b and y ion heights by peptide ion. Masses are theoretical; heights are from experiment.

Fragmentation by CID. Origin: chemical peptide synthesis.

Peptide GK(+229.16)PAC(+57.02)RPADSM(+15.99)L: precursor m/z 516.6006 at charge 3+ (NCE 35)
x=256.673 | y=1 | id=b3 2+
x=279.137 | y=4 | id=y2
x=292.192 | y=7 | id=b4 2+
x=366.169 | y=7 | id=y3
x=372.207 | y=5 | id=b5 2+
x=403.197 | y=2 | id=y7 2+
x=415.287 | y=51 | id=b2
x=450.258 | y=27 | id=b6 2+
x=481.196 | y=6 | id=y4
x=483.213 | y=4 | id=y8 2+
x=498.784 | y=6 | id=b7 2+
x=534.303 | y=8 | id=b8 2+
x=567.258 | y=69 | id=y10 2+
x=583.377 | y=2 | id=b4
x=591.816 | y=32 | id=b9 2+
x=635.332 | y=21 | id=b10 2+
x=649.286 | y=8 | id=y6
x=708.850 | y=100 | id=b11 2+
x=805.387 | y=2 | id=y7
x=965.418 | y=5 | id=y8

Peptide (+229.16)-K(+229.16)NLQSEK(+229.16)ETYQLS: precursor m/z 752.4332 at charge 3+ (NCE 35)
x=351.239 | y=8 | id=b2 2+
x=407.781 | y=15 | id=b3 2+
x=471.810 | y=31 | id=b4 2+
x=515.326 | y=15 | id=b5 2+
x=579.848 | y=15 | id=b6 2+
x=587.428 | y=8 | id=b1
x=721.372 | y=8 | id=y10 2+
x=740.346 | y=15 | id=y6
x=758.477 | y=8 | id=b7 2+
x=822.998 | y=38 | id=b8 2+
x=873.522 | y=38 | id=b9 2+
x=942.614 | y=8 | id=b4
x=955.054 | y=85 | id=b10 2+
x=1019.083 | y=100 | id=b11 2+
x=1097.604 | y=8 | id=y7
x=1313.679 | y=8 | id=y9

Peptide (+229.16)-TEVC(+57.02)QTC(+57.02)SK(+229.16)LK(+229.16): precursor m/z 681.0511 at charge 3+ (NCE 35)
x=245.184 | y=2 | id=y2 2+
x=331.218 | y=16 | id=b1
x=376.276 | y=91 | id=y1
x=423.812 | y=21 | id=y3 2+
x=460.260 | y=53 | id=b2
x=467.328 | y=25 | id=y4 2+
x=489.360 | y=49 | id=y2
x=547.344 | y=30 | id=y5 2+
x=559.329 | y=42 | id=b3
x=597.868 | y=46 | id=y6 2+
x=661.897 | y=28 | id=y7 2+
x=719.360 | y=26 | id=b4
x=741.912 | y=81 | id=y8 2+
x=776.897 | y=70 | id=b9 2+
x=791.446 | y=100 | id=y9 2+
x=833.439 | y=88 | id=b10 2+
x=846.618 | y=21 | id=y3
x=847.418 | y=33 | id=b5
x=855.968 | y=79 | id=y10 2+
x=933.650 | y=89 | id=y4
x=948.466 | y=32 | id=b6
x=1093.680 | y=14 | id=y5
x=1108.496 | y=7 | id=b7
x=1194.728 | y=9 | id=y6
x=1195.528 | y=7 | id=b8
x=1322.787 | y=4 | id=y7
x=1482.817 | y=2 | id=y8

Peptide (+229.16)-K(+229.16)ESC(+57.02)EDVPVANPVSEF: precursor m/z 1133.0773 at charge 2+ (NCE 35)
x=382.161 | y=5 | id=y3
x=481.229 | y=2 | id=y4
x=578.282 | y=23 | id=y5
x=587.428 | y=3 | id=b1
x=692.325 | y=5 | id=y6
x=702.366 | y=8 | id=b8 2+
x=716.471 | y=4 | id=b2
x=751.900 | y=18 | id=b9 2+
x=763.362 | y=1 | id=y7
x=787.418 | y=20 | id=b10 2+
x=803.503 | y=2 | id=b3
x=844.440 | y=48 | id=b11 2+
x=892.966 | y=19 | id=b12 2+
x=942.500 | y=35 | id=b13 2+
x=959.483 | y=37 | id=y9
x=963.533 | y=2 | id=b4
x=986.017 | y=10 | id=b14 2+
x=1050.538 | y=27 | id=b15 2+
x=1058.552 | y=16 | id=y10
x=1092.576 | y=6 | id=b5
x=1207.603 | y=64 | id=b6
x=1306.671 | y=100 | id=b7
x=1403.724 | y=2 | id=b8
x=1502.792 | y=21 | id=b9
x=1573.830 | y=22 | id=b10
x=1687.873 | y=35 | id=b11

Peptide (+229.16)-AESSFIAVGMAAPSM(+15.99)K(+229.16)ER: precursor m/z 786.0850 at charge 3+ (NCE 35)
x=751.382 | y=100 | id=b5
x=864.466 | y=67 | id=b6
x=935.504 | y=100 | id=b7
x=992.540 | y=67 | id=y6
x=1034.572 | y=33 | id=b8
x=1063.577 | y=33 | id=y7
x=1091.593 | y=100 | id=b9

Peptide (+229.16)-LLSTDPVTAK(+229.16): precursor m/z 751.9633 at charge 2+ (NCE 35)
x=343.254 | y=16 | id=b1
x=376.276 | y=9 | id=y1
x=447.313 | y=7 | id=y2
x=456.338 | y=15 | id=b2
x=543.370 | y=9 | id=b3
x=548.361 | y=11 | id=y3
x=644.418 | y=6 | id=b4
x=647.429 | y=2 | id=y4
x=744.482 | y=100 | id=y5
x=759.445 | y=65 | id=b5
x=859.509 | y=7 | id=y6
x=955.566 | y=5 | id=b7
x=960.556 | y=7 | id=y7
x=1047.588 | y=16 | id=y8
x=1056.614 | y=2 | id=b8
x=1127.651 | y=3 | id=b9
x=1160.672 | y=14 | id=y9

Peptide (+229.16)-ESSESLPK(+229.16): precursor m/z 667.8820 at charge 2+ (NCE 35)
x=359.213 | y=17 | id=b1
x=376.276 | y=13 | id=y1
x=445.263 | y=1 | id=y6 2+
x=446.245 | y=8 | id=b2
x=473.328 | y=100 | id=y2
x=488.779 | y=2 | id=y7 2+
x=533.277 | y=10 | id=b3
x=586.413 | y=9 | id=y3
x=662.319 | y=14 | id=b4
x=673.445 | y=9 | id=y4
x=749.352 | y=29 | id=b5
x=802.487 | y=7 | id=y5
x=862.436 | y=45 | id=b6
x=889.519 | y=8 | id=y6
x=959.488 | y=3 | id=b7
x=976.551 | y=20 | id=y7

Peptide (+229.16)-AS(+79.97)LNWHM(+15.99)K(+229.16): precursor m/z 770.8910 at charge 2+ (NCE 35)
x=301.207 | y=42 | id=b1
x=376.276 | y=70 | id=y1
x=423.728 | y=6 | id=y4 2+
x=468.206 | y=23 | id=b2
x=480.750 | y=3 | id=y5 2+
x=509.739 | y=8 | id=b6 2+
x=523.311 | y=45 | id=y2
x=581.290 | y=18 | id=b3
x=583.257 | y=22 | id=b7 2+
x=620.791 | y=11 | id=y7 2+
x=660.370 | y=76 | id=y3
x=695.333 | y=65 | id=b4
x=846.449 | y=55 | id=y4
x=881.412 | y=53 | id=b5
x=960.492 | y=59 | id=y5
x=1018.471 | y=38 | id=b6
x=1073.576 | y=100 | id=y6
x=1165.506 | y=19 | id=b7
x=1240.575 | y=14 | id=y7

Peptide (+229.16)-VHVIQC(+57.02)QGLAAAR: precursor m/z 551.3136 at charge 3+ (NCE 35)
x=175.119 | y=21 | id=y1
x=233.652 | y=5 | id=b2 2+
x=246.156 | y=7 | id=y2
x=283.187 | y=29 | id=b3 2+
x=317.193 | y=22 | id=y3
x=329.239 | y=10 | id=b1
x=339.729 | y=29 | id=b4 2+
x=343.701 | y=2 | id=y7 2+
x=388.230 | y=45 | id=y4
x=403.758 | y=89 | id=b5 2+
x=423.716 | y=18 | id=y8 2+
x=466.298 | y=79 | id=b2
x=483.773 | y=27 | id=b6 2+
x=487.745 | y=47 | id=y9 2+
x=501.314 | y=24 | id=y5
x=544.287 | y=26 | id=y10 2+
x=558.336 | y=74 | id=y6
x=565.366 | y=81 | id=b3
x=576.313 | y=46 | id=b8 2+
x=593.822 | y=5 | id=y11 2+
x=632.855 | y=35 | id=b9 2+
x=662.351 | y=6 | id=y12 2+
x=668.374 | y=18 | id=b10 2+
x=678.450 | y=100 | id=b4
x=686.394 | y=52 | id=y7
x=703.892 | y=14 | id=b11 2+
x=739.411 | y=5 | id=b12 2+
x=806.509 | y=28 | id=b5
x=846.425 | y=65 | id=y8
x=966.539 | y=3 | id=b6
x=974.484 | y=32 | id=y9
x=1087.568 | y=2 | id=y10

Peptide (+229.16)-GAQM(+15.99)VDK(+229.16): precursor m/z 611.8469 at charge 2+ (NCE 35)
x=287.192 | y=4 | id=b1
x=358.229 | y=7 | id=b2
x=369.207 | y=2 | id=y4 2+
x=376.276 | y=100 | id=y1
x=433.236 | y=3 | id=y5 2+
x=468.755 | y=1 | id=y6 2+
x=486.287 | y=10 | id=b3
x=491.303 | y=16 | id=y2
x=590.371 | y=39 | id=y3
x=633.323 | y=3 | id=b4
x=732.391 | y=7 | id=b5
x=737.406 | y=4 | id=y4
x=847.418 | y=64 | id=b6
x=865.465 | y=7 | id=y5
x=936.502 | y=3 | id=y6

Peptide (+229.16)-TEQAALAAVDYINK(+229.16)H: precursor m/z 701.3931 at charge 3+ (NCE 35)
x=314.192 | y=5 | id=y3 2+
x=370.734 | y=3 | id=y4 2+
x=452.266 | y=19 | id=y5 2+
x=460.260 | y=3 | id=b2
x=509.780 | y=5 | id=y6 2+
x=513.335 | y=12 | id=y2
x=559.314 | y=6 | id=y7 2+
x=588.319 | y=7 | id=b3
x=594.832 | y=4 | id=y8 2+
x=627.378 | y=31 | id=y3
x=630.351 | y=6 | id=y9 2+
x=659.356 | y=9 | id=b4
x=686.893 | y=18 | id=y10 2+
x=722.411 | y=2 | id=y11 2+
x=730.393 | y=30 | id=b5
x=740.462 | y=17 | id=y4
x=757.930 | y=1 | id=y12 2+
x=843.477 | y=16 | id=b6
x=886.481 | y=3 | id=y14 2+
x=903.525 | y=12 | id=y5
x=914.514 | y=13 | id=b7
x=974.051 | y=100 | id=b14 2+
x=985.552 | y=14 | id=b8
x=1018.552 | y=19 | id=y6
x=1084.620 | y=5 | id=b9
x=1117.620 | y=7 | id=y7
x=1188.657 | y=2 | id=y8
x=1199.647 | y=13 | id=b10
x=1259.695 | y=2 | id=y9
x=1362.710 | y=2 | id=b11
x=1475.794 | y=1 | id=b12

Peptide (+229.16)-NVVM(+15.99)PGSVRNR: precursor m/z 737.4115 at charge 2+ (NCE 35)
x=289.162 | y=11 | id=y2
x=344.213 | y=33 | id=b1
x=443.282 | y=56 | id=b2
x=542.350 | y=56 | id=b3
x=565.809 | y=33 | id=y10 2+
x=650.356 | y=78 | id=b10 2+
x=688.385 | y=56 | id=y6
x=689.385 | y=100 | id=b4
x=785.438 | y=67 | id=y7
x=786.438 | y=11 | id=b5
x=932.473 | y=11 | id=y8
x=1031.542 | y=11 | id=y9
x=1185.661 | y=11 | id=b9
x=1299.704 | y=33 | id=b10

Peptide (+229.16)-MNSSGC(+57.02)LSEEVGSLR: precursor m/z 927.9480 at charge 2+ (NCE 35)
x=361.211 | y=3 | id=b1
x=375.235 | y=1 | id=y3
x=432.257 | y=2 | id=y4
x=475.254 | y=3 | id=b2
x=531.325 | y=11 | id=y5
x=562.286 | y=81 | id=b3
x=603.793 | y=1 | id=y11 2+
x=649.318 | y=4 | id=b4
x=660.367 | y=27 | id=y6
x=690.825 | y=2 | id=y13 2+
x=706.339 | y=3 | id=b5
x=789.410 | y=3 | id=y7
x=866.370 | y=7 | id=b6
x=876.442 | y=6 | id=y8
x=979.454 | y=10 | id=b7
x=989.526 | y=4 | id=y9
x=1066.486 | y=4 | id=b8
x=1149.557 | y=4 | id=y10
x=1195.528 | y=11 | id=b9
x=1206.578 | y=9 | id=y11
x=1293.610 | y=100 | id=y12
x=1324.571 | y=15 | id=b10
x=1380.642 | y=7 | id=y13
x=1423.640 | y=5 | id=b11
x=1480.661 | y=3 | id=b12
x=1494.685 | y=11 | id=y14
x=1567.693 | y=2 | id=b13
x=1680.777 | y=3 | id=b14

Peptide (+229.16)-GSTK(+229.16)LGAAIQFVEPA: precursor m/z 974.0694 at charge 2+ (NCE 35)
x=537.340 | y=2 | id=b7 2+
x=572.858 | y=6 | id=b8 2+
x=629.400 | y=6 | id=b9 2+
x=693.429 | y=21 | id=b10 2+
x=736.937 | y=1 | id=y12 2+
x=766.964 | y=27 | id=b11 2+
x=787.461 | y=2 | id=y13 2+
x=803.430 | y=2 | id=y7
x=816.498 | y=51 | id=b12 2+
x=830.977 | y=2 | id=y14 2+
x=832.529 | y=2 | id=b4
x=874.467 | y=2 | id=y8
x=881.019 | y=100 | id=b13 2+
x=929.546 | y=15 | id=b14 2+
x=945.613 | y=4 | id=b5
x=1002.635 | y=1 | id=b6
x=1073.672 | y=3 | id=b7
x=1144.709 | y=3 | id=b8
x=1257.793 | y=6 | id=b9
x=1385.852 | y=2 | id=b10
x=1532.920 | y=1 | id=b11
x=1631.989 | y=2 | id=b12
x=1761.031 | y=1 | id=b13